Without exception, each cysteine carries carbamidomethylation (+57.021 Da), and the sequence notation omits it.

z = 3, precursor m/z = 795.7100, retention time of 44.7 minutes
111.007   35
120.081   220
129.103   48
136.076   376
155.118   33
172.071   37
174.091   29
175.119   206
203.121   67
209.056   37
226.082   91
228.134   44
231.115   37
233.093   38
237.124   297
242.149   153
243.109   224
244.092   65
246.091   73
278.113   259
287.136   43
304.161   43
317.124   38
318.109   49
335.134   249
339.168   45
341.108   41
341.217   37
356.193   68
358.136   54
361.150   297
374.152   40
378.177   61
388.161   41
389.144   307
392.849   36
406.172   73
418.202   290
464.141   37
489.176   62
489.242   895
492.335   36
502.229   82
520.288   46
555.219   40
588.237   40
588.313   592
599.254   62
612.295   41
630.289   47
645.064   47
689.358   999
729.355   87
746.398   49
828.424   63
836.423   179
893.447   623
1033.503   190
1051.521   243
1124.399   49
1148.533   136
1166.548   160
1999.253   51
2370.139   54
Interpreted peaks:
ion	m/z
F immonium	120.081
Y immonium	136.076
internal NG	172.071
y1	175.119
internal VM-28	203.121
internal VM	231.115
internal GAI	242.149
internal NQ	243.109
internal QD	244.092
internal MN	246.091
b2	278.113
y2-17	287.136
y2	304.161
b3-18	317.124
b3-17	318.109
b3	335.134
internal NGAI	356.193
internal NQD	358.136
internal MNQ	374.152
a4	378.177
b4-18	388.161
b4-17	389.144
b4	406.172
y3	418.202
internal MNQD	489.176
y4	489.242
b5-17	502.229
y5	588.313
b6-18	630.289
y6	689.358
b7-18	729.355
b8-18	828.424
y7	836.423
y8	893.447
y10-18	1033.503
y10	1051.521
y11-18	1148.533
y11	1166.548
Best match: YNGAIQ(+0.98)VVMNQDGTGFTVANER (50%); else YNGAIQVVMN(+0.98)QDGTGFTVANER (30%); else YNGAIQVVMNQ(+0.98)DGTGFTVANER (15%)
The peaks do not settle the modification site.
Protein match: Protein Wnt-2 (WNT2, P09544)
Taxon: Homo sapiens
Precursor neutral mass: 2384.108 Da

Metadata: Derived from Homo sapiens. Peptides were produced with trypsin as the protease. The spectra were recorded with HCD fragmentation.